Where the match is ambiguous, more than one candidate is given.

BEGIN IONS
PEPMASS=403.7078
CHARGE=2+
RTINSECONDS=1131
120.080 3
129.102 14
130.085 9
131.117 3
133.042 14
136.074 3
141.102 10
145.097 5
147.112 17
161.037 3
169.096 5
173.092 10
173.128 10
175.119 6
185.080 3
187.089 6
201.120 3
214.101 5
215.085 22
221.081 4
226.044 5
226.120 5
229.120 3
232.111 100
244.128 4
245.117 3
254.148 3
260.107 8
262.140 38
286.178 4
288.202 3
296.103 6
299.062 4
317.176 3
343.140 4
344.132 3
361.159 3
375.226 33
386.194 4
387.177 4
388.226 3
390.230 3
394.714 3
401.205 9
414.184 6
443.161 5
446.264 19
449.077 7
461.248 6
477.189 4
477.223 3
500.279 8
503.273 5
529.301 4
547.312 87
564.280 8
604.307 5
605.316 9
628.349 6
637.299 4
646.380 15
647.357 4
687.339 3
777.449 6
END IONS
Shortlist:
  C[Carbamidomethyl]VTALDK (0.99)
Calculated mass: 805.4004 Da | Mass error: +0.8 ppm | Cleavages seen: 6 of 6 | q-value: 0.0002 | Precursor neutral mass: 805.401 Da | Order not fixed by the main ion series: none
Fragment assignments: y1-H2O (129.102), y1-NH3 (130.085), a1 (133.042), int. TA-CO (145.097), y1 (147.112), int. TA (173.092), int. LD (229.120), a2 (232.111), y2-H2O (244.128), y2-NH3 (245.117), b2 (260.107), y2 (262.140), int. TAL (286.178), b3-H2O (343.140), b3 (361.159), y3 (375.226), int. TALD (401.205), b4-H2O (414.184), y4 (446.264), y5-H2O (529.301), y5 (547.312), y6 (646.380)

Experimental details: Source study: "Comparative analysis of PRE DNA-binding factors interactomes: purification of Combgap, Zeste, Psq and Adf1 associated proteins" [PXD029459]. The sample was prepared from Drosophila melanogaster. Recorded for this sample: strain: S2 cells; material: nuclear extract; extract: immunoprecipitation eluate. Cleavage enzyme: trypsin. The instrument used was Orbitrap Fusion Lumos.